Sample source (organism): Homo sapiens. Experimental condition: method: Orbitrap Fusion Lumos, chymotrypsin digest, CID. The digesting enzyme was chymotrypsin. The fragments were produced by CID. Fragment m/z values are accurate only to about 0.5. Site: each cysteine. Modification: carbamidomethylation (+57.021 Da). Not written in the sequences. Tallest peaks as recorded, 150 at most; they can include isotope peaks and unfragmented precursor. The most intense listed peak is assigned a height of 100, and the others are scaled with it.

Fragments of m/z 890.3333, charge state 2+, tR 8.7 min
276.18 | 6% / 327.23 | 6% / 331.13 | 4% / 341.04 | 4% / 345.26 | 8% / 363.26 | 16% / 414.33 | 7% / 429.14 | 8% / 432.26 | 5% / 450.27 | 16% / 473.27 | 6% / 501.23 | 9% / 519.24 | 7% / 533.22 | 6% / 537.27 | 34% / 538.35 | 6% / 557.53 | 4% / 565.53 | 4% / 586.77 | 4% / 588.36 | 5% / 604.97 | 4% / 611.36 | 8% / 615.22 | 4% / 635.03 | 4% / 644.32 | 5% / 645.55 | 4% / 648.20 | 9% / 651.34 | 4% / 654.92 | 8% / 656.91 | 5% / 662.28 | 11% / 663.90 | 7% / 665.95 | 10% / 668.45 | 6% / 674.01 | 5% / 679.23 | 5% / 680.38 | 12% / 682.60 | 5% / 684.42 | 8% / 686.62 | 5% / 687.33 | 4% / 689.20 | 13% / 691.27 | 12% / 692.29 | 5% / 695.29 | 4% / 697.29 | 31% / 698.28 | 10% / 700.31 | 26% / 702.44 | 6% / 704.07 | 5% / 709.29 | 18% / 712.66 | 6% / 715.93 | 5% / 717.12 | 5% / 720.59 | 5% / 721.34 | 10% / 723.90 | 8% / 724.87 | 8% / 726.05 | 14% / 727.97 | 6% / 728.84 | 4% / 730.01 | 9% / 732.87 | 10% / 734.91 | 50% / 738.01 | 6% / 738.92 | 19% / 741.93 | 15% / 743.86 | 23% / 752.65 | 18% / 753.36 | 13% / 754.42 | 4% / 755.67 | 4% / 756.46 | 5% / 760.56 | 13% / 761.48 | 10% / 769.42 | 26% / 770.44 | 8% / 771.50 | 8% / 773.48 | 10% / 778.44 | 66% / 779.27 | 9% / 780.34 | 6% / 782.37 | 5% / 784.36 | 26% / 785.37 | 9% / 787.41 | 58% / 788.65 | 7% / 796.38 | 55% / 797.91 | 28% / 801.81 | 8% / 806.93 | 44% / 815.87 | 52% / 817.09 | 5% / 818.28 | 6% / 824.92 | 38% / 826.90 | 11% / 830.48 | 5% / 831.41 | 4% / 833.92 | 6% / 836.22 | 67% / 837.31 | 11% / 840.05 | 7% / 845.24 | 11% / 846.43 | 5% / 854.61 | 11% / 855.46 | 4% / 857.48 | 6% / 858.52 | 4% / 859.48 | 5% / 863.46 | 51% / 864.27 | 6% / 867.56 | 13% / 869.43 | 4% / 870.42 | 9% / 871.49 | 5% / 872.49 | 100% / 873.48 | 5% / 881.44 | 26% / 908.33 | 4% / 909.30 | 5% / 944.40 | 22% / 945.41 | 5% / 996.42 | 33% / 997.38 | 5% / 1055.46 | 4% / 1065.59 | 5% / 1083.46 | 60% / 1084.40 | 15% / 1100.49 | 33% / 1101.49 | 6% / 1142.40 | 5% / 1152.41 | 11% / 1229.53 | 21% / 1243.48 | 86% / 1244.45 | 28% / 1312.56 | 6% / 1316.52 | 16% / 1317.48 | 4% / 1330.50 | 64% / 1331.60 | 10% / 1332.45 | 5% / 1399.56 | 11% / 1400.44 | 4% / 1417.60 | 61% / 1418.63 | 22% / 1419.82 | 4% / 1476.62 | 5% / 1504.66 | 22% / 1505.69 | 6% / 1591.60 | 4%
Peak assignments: [(363.26, "y_4"), (450.27, "y_5 +S"), (537.27, "y_6 +S"), (697.29, "y_7 +C"), (784.36, "y_8 +S"), (944.40, "y_9 +C"), (1100.49, "y_10 +R"), (1229.53, "y_11 +E"), (1316.52, "y_12 +S"), (1476.62, "y_13 +C"), (738.92, "y_13^2"), (680.38, "b_6"), (836.22, "b_7 +R"), (996.42, "b_8 +C"), (1083.46, "b_9 +S"), (1243.48, "b_10 +C"), (1330.50, "b_11 +S"), (665.95, "b_11^2"), (1417.60, "b_12 +S"), (709.29, "b_12^2"), (1504.66, "b_13 +S"), (824.92, "b_15^2 +SG"), (345.26, "y_4-H2O"), (432.26, "y_5-H2O"), (519.24, "y_6-H2O"), (730.01, "y_13-H2O^2"), (533.22, "b_5-H2O"), (662.28, "b_6-H2O"), (818.28, "b_7-H2O"), (1312.56, "b_11-H2O"), (1399.56, "b_12-H2O"), (1055.46, "a_9"), (796.38, "y_14^2 or b_14^2"), (881.44, "precursor-H2O^2"), (538.35, "y_6+i"), (698.28, "y_7+i"), (785.37, "y_8+i"), (837.31, "b_7+i"), (945.41, "y_9+i"), (997.38, "b_8+i"), (1084.40, "b_9+i"), (1101.49, "y_10+i"), (1244.45, "b_10+i"), (1317.48, "y_12+i"), (1331.60, "b_11+i"), (1418.63, "b_12+i"), (1505.69, "b_13+i")]
Candidates:
1. TSDCSERCSCSSSSGL (firm, 99%)
Precursor error: +0.8 ppm
Bond coverage: 12 of 15
Measured neutral mass: 1778.652 Da
Order not shown by the fragments: T1-D3, S14-G15